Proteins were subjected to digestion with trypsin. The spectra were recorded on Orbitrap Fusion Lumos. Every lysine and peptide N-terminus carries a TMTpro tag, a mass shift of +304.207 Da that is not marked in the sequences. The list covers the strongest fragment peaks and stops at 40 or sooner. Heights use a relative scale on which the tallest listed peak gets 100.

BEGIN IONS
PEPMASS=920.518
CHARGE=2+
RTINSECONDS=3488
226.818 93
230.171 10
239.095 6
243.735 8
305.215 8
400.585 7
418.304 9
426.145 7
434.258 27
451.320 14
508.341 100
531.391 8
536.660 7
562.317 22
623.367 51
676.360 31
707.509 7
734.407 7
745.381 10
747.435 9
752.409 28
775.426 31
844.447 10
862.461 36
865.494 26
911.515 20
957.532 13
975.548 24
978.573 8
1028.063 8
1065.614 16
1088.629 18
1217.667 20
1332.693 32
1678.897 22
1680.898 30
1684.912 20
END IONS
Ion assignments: 451.320 y1 +K, 508.341 y2 +G, 623.367 y3 +N[+0.9840], 752.409 y4 +E, 865.494 y5 +I, 978.573 y6 +I, 1065.614 y7 +S, 434.258 b1 +E, 562.317 b3 +GA, 676.360 b4 +N, 775.426 b5 +V, 862.461 b6 +S, 975.548 b7 +I, 1088.629 b8 +I, 1217.667 b9 +E, 1332.693 b10 +N[+0.9840], 734.407 y4-H2O, 844.447 b6-H2O, 957.532 b7-H2O, 747.435 a5, 911.515 prec-H2O++, 305.215 whole tag
Leading candidate: EGANVSIIEN[+0.9840]GK (0.99)
Calculated monoisotopic mass: 1839.0235 Da; Cleavages seen: 10 of 11; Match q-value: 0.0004; Measured neutral mass: 1839.021 Da